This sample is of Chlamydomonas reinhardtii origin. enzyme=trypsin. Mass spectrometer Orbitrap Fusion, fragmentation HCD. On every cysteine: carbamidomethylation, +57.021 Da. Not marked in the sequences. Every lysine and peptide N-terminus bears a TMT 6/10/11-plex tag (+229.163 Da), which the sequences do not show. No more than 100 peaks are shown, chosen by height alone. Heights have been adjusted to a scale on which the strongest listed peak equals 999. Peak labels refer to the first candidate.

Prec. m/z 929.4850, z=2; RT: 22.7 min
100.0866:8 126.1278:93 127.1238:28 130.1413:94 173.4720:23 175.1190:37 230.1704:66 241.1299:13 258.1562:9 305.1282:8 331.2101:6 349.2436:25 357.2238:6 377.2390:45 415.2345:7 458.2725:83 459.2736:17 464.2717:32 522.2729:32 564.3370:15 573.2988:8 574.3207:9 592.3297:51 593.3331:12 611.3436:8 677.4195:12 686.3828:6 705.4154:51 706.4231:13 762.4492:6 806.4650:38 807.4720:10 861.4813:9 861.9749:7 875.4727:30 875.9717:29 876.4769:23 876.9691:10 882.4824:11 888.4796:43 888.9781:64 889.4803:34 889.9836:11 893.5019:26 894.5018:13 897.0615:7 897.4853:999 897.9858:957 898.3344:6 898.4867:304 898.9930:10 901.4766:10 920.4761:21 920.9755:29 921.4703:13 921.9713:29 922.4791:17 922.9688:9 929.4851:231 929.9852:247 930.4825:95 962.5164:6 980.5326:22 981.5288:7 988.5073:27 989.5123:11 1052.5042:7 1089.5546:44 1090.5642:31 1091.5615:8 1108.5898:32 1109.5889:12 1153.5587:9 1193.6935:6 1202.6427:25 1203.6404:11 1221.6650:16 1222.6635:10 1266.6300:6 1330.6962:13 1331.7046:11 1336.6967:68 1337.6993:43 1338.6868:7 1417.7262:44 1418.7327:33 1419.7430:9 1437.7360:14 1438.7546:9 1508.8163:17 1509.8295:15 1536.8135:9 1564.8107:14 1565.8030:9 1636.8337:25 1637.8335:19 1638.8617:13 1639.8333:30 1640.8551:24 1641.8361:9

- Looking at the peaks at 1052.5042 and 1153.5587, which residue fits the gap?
  The residue matching the gap of 101.0545 is threonine (T), residue mass 101.0477.

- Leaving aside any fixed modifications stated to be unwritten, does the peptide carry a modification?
  Yes, report oxidation on M13.

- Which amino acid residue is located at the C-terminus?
  Arginine, i.e. R.

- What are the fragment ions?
  y1 +R = 175.12, y4 +TVM(ox) = 522.27, y9 = 1052.50, y10 +T = 1153.56, y11 +L = 1266.63, b1 +F = 377.24, b2 +S = 464.27, b3 +Q = 592.33, b4 +L = 705.42, b5 +T = 806.47, b6 +S = 893.50, b7 +S = 980.53, b8 +Q = 1108.59, b9 +L = 1221.67, b10 +D = 1336.70, b11 +T = 1437.74, b12 +V = 1536.81, y2-CH4SO = 258.16, y2-NH3 = 305.13, y3-CH4SO = 357.22, y4-CH4SO = 458.27, y5-CH4SO = 573.30, y6-CH4SO = 686.38, y8-CH4SO = 901.48, y9-CH4SO = 988.51, y10-CH4SO = 1089.55, y11-CH4SO = 1202.64, y12-CH4SO = 1330.70, y13-CH4SO = 1417.73, b3-H2O = 574.32, b6-H2O = 875.47, b7-H2O = 962.52, a1 = 349.24, a3 = 564.34, a4 = 677.42, a12 = 1508.82, p-CH4SO++ = 897.49, p-H2O++ = 920.48, p-NH3++ = 920.98, p++ = 929.49, tag ion = 230.17, reporter ion = 126.13, reporter ion = 127.12, reporter ion = 130.14, y4-CH4SO M+1 = 459.27, b3 M+1 = 593.33, b4 M+1 = 706.42, b5 M+1 = 807.47, b6-H2O M+1 = 876.48, b6 M+1 = 894.50, p-CH4SO++ M+1 = 897.99, p-CH4SO++ M+2 = 898.49, p-CH4SO++ M+3 = 898.99, p-NH3++ M+1 = 921.47, p-NH3++ M+2 = 921.97, p-NH3++ M+3 = 922.48, p++ M+1 = 929.99, p++ M+2 = 930.48, b7 M+1 = 981.53, y9-CH4SO M+1 = 989.51, y10-CH4SO M+1 = 1090.56, y10-CH4SO M+2 = 1091.56, b8 M+1 = 1109.59, y11-CH4SO M+1 = 1203.64, b9 M+1 = 1222.66, y12-CH4SO M+1 = 1331.70, b10 M+1 = 1337.70, y13-CH4SO M+1 = 1418.73, y13-CH4SO M+2 = 1419.74, a12 M+1 = 1509.83

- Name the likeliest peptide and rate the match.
  1) FSQLTSSQLDTVM(ox)R: 99%

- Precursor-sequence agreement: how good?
  Taking 929.4825 as the calculated m/z, the error equals +2.7 ppm.

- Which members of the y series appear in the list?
  y1, y4, y9, y10 and y11.